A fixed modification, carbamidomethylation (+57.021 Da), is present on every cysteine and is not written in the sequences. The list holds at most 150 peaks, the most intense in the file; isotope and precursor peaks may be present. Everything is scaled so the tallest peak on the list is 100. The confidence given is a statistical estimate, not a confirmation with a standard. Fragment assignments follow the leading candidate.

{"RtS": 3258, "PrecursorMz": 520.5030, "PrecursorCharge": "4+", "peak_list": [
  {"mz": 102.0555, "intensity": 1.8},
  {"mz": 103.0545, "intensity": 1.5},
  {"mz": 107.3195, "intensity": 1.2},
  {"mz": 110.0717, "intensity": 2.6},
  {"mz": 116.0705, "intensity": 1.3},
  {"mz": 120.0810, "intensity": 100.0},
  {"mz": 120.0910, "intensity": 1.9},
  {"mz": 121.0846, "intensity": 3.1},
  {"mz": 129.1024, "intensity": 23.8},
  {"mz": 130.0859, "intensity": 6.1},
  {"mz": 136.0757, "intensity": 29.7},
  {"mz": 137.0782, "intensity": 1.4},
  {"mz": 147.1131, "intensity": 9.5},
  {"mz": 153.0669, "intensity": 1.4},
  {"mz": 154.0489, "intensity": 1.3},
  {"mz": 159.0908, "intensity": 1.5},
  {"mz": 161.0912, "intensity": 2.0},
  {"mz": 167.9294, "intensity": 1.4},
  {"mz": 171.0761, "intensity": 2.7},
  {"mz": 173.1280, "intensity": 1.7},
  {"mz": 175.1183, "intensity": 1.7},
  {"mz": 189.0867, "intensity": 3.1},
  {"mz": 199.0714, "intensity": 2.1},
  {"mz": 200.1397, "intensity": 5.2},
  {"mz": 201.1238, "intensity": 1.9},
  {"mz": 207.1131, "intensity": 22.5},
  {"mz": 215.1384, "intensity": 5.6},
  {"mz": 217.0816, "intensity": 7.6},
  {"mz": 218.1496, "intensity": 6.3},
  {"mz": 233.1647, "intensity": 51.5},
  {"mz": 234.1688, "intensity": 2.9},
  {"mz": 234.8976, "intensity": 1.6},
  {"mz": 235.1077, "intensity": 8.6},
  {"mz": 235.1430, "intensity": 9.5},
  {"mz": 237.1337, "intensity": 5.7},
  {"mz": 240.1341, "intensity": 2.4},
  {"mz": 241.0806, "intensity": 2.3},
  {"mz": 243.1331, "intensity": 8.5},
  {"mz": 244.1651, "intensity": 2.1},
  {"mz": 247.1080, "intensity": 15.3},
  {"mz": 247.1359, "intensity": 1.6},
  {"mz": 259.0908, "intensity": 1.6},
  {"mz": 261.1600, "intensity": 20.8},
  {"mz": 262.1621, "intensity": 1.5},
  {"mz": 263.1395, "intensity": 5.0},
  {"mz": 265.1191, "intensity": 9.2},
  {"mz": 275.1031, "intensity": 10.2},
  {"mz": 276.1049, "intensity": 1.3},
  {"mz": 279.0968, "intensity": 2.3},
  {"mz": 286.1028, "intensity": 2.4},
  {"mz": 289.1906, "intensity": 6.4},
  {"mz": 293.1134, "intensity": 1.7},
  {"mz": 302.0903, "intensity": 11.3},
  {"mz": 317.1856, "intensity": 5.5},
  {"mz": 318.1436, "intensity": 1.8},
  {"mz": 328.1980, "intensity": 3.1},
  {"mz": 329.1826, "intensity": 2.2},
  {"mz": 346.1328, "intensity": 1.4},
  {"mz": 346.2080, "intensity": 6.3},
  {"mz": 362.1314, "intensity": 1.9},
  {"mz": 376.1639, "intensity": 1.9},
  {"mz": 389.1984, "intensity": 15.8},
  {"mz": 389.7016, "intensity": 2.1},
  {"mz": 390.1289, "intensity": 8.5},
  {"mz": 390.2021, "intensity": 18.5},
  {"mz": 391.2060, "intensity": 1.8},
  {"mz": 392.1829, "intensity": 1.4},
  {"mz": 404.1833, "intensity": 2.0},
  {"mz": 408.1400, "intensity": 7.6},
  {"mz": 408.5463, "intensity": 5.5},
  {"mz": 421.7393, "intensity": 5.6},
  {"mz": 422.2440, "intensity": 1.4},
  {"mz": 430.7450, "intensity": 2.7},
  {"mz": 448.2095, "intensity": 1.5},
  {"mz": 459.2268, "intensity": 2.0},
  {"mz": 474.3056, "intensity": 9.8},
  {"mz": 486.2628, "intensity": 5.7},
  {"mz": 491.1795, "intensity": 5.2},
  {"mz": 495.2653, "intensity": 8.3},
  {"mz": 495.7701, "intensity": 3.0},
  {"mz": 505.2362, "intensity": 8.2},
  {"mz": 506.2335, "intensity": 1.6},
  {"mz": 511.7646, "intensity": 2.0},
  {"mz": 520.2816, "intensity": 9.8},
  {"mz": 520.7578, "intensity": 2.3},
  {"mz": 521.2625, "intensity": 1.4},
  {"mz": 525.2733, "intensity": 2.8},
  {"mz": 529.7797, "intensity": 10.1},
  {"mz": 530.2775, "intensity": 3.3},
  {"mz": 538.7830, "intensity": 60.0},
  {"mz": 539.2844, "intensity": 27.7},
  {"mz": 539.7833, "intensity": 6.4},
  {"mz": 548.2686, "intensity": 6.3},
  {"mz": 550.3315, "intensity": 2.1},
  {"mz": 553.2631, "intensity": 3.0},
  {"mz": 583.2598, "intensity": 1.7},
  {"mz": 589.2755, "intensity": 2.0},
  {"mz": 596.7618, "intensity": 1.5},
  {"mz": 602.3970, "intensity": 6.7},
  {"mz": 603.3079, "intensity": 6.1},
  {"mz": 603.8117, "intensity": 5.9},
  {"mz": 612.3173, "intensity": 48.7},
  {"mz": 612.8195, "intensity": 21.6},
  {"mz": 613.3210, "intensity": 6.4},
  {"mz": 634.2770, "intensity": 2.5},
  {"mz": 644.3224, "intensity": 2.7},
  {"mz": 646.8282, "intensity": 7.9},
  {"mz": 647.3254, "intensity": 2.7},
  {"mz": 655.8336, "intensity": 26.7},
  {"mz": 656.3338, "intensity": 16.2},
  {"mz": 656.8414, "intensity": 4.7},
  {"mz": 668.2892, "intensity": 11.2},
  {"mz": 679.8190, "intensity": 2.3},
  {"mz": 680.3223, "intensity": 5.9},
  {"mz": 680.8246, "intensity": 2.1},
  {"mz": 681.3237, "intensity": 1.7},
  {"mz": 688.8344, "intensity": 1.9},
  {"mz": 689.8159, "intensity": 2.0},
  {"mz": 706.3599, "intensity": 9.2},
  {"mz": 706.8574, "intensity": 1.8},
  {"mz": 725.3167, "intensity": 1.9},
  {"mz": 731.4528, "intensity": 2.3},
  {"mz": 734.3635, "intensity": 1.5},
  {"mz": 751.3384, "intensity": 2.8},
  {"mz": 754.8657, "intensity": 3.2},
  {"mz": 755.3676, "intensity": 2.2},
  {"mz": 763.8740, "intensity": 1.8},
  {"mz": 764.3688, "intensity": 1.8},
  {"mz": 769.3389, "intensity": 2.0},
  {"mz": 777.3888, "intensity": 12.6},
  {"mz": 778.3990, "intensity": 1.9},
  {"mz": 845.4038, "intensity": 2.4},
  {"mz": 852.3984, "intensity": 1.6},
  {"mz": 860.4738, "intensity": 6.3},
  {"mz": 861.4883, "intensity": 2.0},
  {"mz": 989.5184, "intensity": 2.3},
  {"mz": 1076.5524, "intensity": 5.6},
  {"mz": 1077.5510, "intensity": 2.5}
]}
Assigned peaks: {"120.08": "immonium F", "538.78": "y9++", "233.16": "a2", "612.32": "y10++", "136.08": "immonium Y", "539.28": "y9++ M+1", "655.83": "y11++", "129.10": "y1-H2O", "207.11": "int(SF-CO)", "612.82": "y10++ M+1", "261.16": "b2", "390.20": "b3", "656.33": "y11++ M+1", "668.29": "b5", "275.10": "int(EY-H2O)", "529.78": "y9-H2O++", "474.31": "y4", "147.11": "y1", "706.36": "y12++", "265.12": "int(EY-CO)", "235.11": "int(SF)", "390.13": "int(EYD-H2O)", "243.13": "int(IE)", "495.27": "y8++", "646.83": "y11-H2O++", "408.14": "int(EYD)", "217.08": "int(DT)", "602.40": "y5", "613.32": "y10++ M+2", "539.78": "y9++ M+2", "860.47": "y7", "346.21": "y3", "218.15": "y2", "130.09": "y1-NH3", "603.31": "y10-H2O++", "603.81": "y10-H2O++ M+1", "486.26": "y8-H2O++", "421.74": "y7-H2O++", "215.14": "int(IE-CO)", "1076.55": "y9", "408.55": "y10+++", "200.14": "y2-H2O", "656.84": "y11++ M+2", "530.28": "y9-H2O++ M+1", "754.87": "y13-H2O++", "189.09": "int(TS)", "121.08": "immonium F M+1", "328.20": "y3-H2O", "553.26": "b4", "495.77": "y8++ M+1", "234.17": "a2 M+1", "751.34": "b6-H2O", "525.27": "a4", "647.33": "y11-H2O++ M+1", "430.75": "y7++", "171.08": "int(TS-H2O)", "1077.55": "y9 M+1", "845.40": "y14++", "279.10": "int(YD)", "241.08": "int(EE-H2O)", "989.52": "y8", "755.37": "y13-H2O++ M+1", "329.18": "y3-NH3", "199.07": "int(DT-H2O)", "161.09": "int(TS-CO)", "769.34": "b6", "201.12": "y2-NH3", "391.21": "b3 M+1", "763.87": "y13++", "102.06": "immonium E", "764.37": "y13++ M+1", "706.86": "y12++ M+1", "293.11": "int(EY)", "259.09": "int(EE)", "262.16": "b2 M+1", "137.08": "immonium Y M+1", "422.24": "y7-H2O++ M+1", "276.10": "int(EY-H2O) M+1"}
Best match: FIEYDTSFSEEEKKQAK - 99%
Monoisotopic mass: 2077.9844 Da; Mass error: -0.7 ppm; Backbone bonds with an ion: 14 of 16; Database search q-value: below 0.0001; Order taken from the database: F1-I2

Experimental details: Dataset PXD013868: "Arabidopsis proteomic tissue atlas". This sample is of Arabidopsis thaliana origin. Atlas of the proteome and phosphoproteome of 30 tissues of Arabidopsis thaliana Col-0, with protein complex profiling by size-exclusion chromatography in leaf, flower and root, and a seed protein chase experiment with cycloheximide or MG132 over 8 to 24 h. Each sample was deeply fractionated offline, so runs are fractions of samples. Recorded for this sample: strain: Columbia-0; genotype: wild type. The enzyme used for digestion was trypsin. Acquired on Q Exactive HF with HCD.